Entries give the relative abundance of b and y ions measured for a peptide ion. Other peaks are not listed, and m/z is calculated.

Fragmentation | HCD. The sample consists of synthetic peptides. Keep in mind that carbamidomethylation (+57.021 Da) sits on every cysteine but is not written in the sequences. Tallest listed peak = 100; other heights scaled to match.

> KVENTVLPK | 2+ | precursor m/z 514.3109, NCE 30
• peak 147.113 / 9 = y1
• peak 228.171 / 4 = b2
• peak 244.166 / 100 = y2
• peak 336.190 / 1 = b6^2+
• peak 357.213 / 2 = b3
• peak 357.250 / 14 = y3
• peak 456.318 / 2 = y4
• peak 471.256 / 2 = b4
• peak 557.366 / 1 = y5
• peak 572.304 / 5 = b5
• peak 671.372 / 19 = b6
• peak 784.456 / 37 = b7
• peak 800.451 / 41 = y7
• peak 881.509 / 1 = b8
• peak 899.520 / 28 = y8

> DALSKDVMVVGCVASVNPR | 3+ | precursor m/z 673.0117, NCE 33
• peak 175.119 / 6 = y1
• peak 187.071 / 5 = b2
• peak 272.172 / 11 = y2
• peak 300.155 / 4 = b3
• peak 386.215 / 12 = y3
• peak 387.187 / 1 = b4
• peak 430.713 / 2 = b8^2+
• peak 480.240 / 8 = y9^2+
• peak 480.247 / 8 = b9^2+
• peak 485.283 / 13 = y4
• peak 515.282 / 1 = b5
• peak 529.774 / 5 = y10^2+
• peak 529.781 / 5 = b10^2+
• peak 558.292 / 1 = b11^2+
• peak 572.315 / 43 = y5
• peak 630.309 / 7 = b6
• peak 643.352 / 100 = y6
• peak 729.378 / 16 = b7
• peak 742.421 / 29 = y7
• peak 860.418 / 33 = b8
• peak 902.451 / 19 = y8
• peak 959.473 / 81 = y9
• peak 959.487 / 81 = b9
• peak 1058.541 / 17 = y10
• peak 1058.555 / 17 = b10
• peak 1115.577 / 4 = b11
• peak 1157.609 / 1 = y11
• peak 1275.607 / 2 = b12

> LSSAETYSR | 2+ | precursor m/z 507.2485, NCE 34
• peak 175.119 / 8 = y1
• peak 201.123 / 25 = b2
• peak 262.151 / 9 = y2
• peak 263.635 / 1 = y4^2+
• peak 288.155 / 2 = b3
• peak 328.156 / 1 = y5^2+
• peak 359.193 / 1 = b4
• peak 363.674 / 1 = y6^2+
• peak 407.190 / 1 = y7^2+
• peak 425.214 / 14 = y3
• peak 450.707 / 1 = y8^2+
• peak 488.235 / 1 = b5
• peak 526.262 / 51 = y4
• peak 655.305 / 46 = y5
• peak 726.342 / 35 = y6
• peak 813.374 / 100 = y7
• peak 900.406 / 75 = y8

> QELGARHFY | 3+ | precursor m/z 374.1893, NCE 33
• peak 182.081 / 78 = y1
• peak 258.108 / 5 = b2
• peak 329.150 / 37 = y2
• peak 347.177 / 7 = y5^2+
• peak 375.688 / 69 = y6^2+
• peak 396.709 / 11 = b7^2+
• peak 432.230 / 24 = y7^2+
• peak 466.208 / 14 = y3
• peak 470.243 / 26 = b8^2+
• peak 622.310 / 12 = y4
• peak 655.352 / 5 = b6
• peak 693.347 / 18 = y5
• peak 750.368 / 100 = y6
• peak 863.452 / 4 = y7

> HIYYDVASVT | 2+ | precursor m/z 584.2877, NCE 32
• peak 110.071 / 10 = imm. H
• peak 120.066 / 17 = y1
• peak 219.134 / 15 = y2
• peak 251.150 / 30 = b2
• peak 306.166 / 1 = y3
• peak 346.656 / 7 = b5^2+
• peak 396.190 / 14 = b6^2+
• peak 414.214 / 14 = b3
• peak 431.708 / 2 = b7^2+
• peak 475.224 / 3 = b8^2+
• peak 577.277 / 12 = b4
• peak 692.304 / 100 = b5
• peak 791.372 / 66 = b6
• peak 862.409 / 26 = b7
• peak 949.441 / 23 = b8
• peak 1030.509 / 3 = y9

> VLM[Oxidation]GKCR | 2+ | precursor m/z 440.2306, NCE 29
• peak 175.119 / 10 = y1
• peak 213.160 / 44 = b2
• peak 260.637 / 1 = y4^2+
• peak 334.154 / 80 = y5^2+
• peak 335.150 / 14 = y2
• peak 360.195 / 5 = b3
• peak 390.696 / 100 = y6^2+
• peak 463.245 / 6 = y3
• peak 520.266 / 85 = y4
• peak 667.301 / 91 = y5
• peak 780.385 / 15 = y6

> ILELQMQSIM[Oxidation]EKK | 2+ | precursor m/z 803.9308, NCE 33
• peak 147.113 / 30 = y1
• peak 227.175 / 100 = b2
• peak 275.208 / 9 = y2
• peak 356.218 / 88 = b3
• peak 469.302 / 12 = b4
• peak 551.286 / 28 = y4
• peak 626.325 / 10 = y10^2+
• peak 690.847 / 10 = y11^2+
• peak 747.389 / 10 = y12^2+
• peak 751.402 / 33 = y6
• peak 879.460 / 14 = y7
• peak 1010.501 / 52 = y8
• peak 1138.559 / 22 = y9
• peak 1251.644 / 10 = y10
• peak 1380.686 / 14 = y11

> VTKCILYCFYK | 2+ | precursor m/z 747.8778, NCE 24
• peak 147.113 / 13 = y1
• peak 201.123 / 13 = b2
• peak 310.176 / 13 = y2
• peak 329.218 / 9 = b3
• peak 358.212 / 2 = b6^2+
• peak 457.245 / 4 = y3
• peak 489.249 / 20 = b4
• peak 602.333 / 21 = b5
• peak 617.275 / 20 = y4
• peak 647.820 / 100 = y9^2+
• peak 698.344 / 55 = y10^2+
• peak 715.417 / 17 = b6
• peak 780.339 / 42 = y5
• peak 878.480 / 10 = b7
• peak 893.423 / 44 = y6
• peak 1006.507 / 39 = y7
• peak 1166.537 / 70 = y8
• peak 1185.579 / 8 = b9
• peak 1294.632 / 17 = y9
• peak 1348.643 / 3 = b10

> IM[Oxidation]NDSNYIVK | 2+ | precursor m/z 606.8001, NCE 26
• peak 147.113 / 12 = y1
• peak 246.181 / 14 = y2
• peak 261.127 / 22 = b2
• peak 359.265 / 5 = y3
• peak 375.170 / 3 = b3
• peak 490.197 / 4 = b4
• peak 522.329 / 3 = y4
• peak 550.258 / 44 = y9^2+
• peak 636.372 / 3 = y5
• peak 691.272 / 2 = b6
• peak 723.404 / 14 = y6
• peak 838.430 / 15 = y7
• peak 854.335 / 6 = b7
• peak 952.473 / 100 = y8
• peak 967.419 / 3 = b8
• peak 1066.487 / 2 = b9
• peak 1099.509 / 20 = y9

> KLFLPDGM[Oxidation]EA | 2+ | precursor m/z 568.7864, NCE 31
• peak 219.098 / 7 = y2
• peak 242.186 / 10 = b2
• peak 357.713 / 2 = b6^2+
• peak 366.133 / 5 = y3
• peak 386.224 / 5 = b7^2+
• peak 389.255 / 18 = b3
• peak 423.154 / 5 = y4
• peak 459.741 / 3 = b8^2+
• peak 502.339 / 75 = b4
• peak 538.181 / 5 = y5
• peak 599.392 / 4 = b5
• peak 635.234 / 100 = y6
• peak 714.419 / 9 = b6
• peak 748.318 / 14 = y7
• peak 771.440 / 46 = b7
• peak 918.475 / 28 = b8
• peak 1047.518 / 6 = b9

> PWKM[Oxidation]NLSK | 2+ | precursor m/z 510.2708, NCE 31
• peak 147.113 / 100 = y1
• peak 234.145 / 43 = y2
• peak 284.139 / 34 = b2
• peak 461.272 / 30 = y4
• peak 608.307 / 28 = y5
• peak 736.402 / 47 = y6
• peak 873.429 / 22 = b7
• peak 922.482 / 45 = y7